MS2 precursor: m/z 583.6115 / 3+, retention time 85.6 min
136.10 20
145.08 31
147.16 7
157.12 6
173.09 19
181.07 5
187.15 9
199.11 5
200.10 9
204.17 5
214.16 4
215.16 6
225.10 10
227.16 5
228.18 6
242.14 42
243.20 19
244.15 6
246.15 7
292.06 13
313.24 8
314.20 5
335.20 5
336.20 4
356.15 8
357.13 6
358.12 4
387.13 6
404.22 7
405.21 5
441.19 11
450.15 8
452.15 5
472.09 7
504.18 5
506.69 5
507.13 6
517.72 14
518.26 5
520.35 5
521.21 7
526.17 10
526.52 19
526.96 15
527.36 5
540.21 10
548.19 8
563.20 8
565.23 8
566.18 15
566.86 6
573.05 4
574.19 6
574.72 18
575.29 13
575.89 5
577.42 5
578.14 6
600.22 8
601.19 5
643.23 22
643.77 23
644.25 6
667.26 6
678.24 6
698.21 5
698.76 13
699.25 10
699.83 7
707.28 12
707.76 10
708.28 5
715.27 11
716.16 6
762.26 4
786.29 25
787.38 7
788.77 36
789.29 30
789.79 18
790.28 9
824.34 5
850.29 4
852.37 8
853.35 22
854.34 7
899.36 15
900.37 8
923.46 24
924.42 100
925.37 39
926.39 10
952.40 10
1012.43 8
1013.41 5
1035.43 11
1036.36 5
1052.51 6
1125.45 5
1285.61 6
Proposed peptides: {"TAYQC(cam)LLIADQHC(cam)R": "99%"}
Formula: C73H117N23O23S2
Intensity explained: 31%
Backbone bonds with an ion: 11 of 13
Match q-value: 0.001
Measured neutral mass: 1747.813 Da
Assigned peaks:
335.20 → y2 +C(cam)R
600.22 → y4 +QH
715.27 → y5 +D
786.29 → y6 +A
899.36 → y7 +I
450.15 → y7^2
1012.43 → y8 +L
506.69 → y8^2
1125.45 → y9 +L
1285.61 → y10 +C(cam)
643.77 → y10^2
707.28 → y11^2 +Q
788.77 → y12^2 +Y
526.52 → y12^3
824.34 → y13^2 +A
173.09 → b2 +TA
850.29 → b7
517.72 → b9^2 +IA
575.29 → b10^2 +D
157.12 → y1-H2O
441.19 → y7-H2O^2
566.18 → b10-H2O^2
145.08 → a2
136.10 → immonium Y
716.16 → y5 isotope
787.38 → y6 isotope
900.37 → y7 isotope
1013.41 → y8 isotope

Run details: Species sampled: Mus musculus. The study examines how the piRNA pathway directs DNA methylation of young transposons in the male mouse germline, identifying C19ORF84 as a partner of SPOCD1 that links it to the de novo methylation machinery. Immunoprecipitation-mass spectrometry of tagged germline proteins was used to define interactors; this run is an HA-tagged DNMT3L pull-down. Digestion was done with trypsin. MS instrument: Orbitrap Fusion Lumos | fragmentation: HCD. Fragment m/z values are accurate only to about 0.5.